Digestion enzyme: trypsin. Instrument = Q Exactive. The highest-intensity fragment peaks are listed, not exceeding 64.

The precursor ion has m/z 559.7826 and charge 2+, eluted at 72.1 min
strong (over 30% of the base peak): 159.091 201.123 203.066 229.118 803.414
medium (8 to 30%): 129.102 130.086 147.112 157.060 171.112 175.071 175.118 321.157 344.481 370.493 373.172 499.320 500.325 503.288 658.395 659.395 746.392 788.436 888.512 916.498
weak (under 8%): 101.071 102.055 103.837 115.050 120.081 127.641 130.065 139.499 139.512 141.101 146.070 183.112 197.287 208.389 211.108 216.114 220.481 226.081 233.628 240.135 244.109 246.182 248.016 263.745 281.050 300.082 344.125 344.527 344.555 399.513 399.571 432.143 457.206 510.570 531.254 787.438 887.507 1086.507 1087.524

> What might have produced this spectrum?
#1 SDIGWGSQIR: 0.99

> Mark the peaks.
175.12 y1; 503.29 y4; 746.39 y6; 803.41 y7; 916.50 y8; 203.07 b2; 373.17 b4; 175.07 a2; 101.07 Imm-Q; 159.09 Imm-W

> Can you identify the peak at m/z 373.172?
Ion: b4. m/z: 373.172. Corresponds to the first 4 residues (SDIG), charge 1+.

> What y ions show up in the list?
y1, y4, y6, y7 and y8.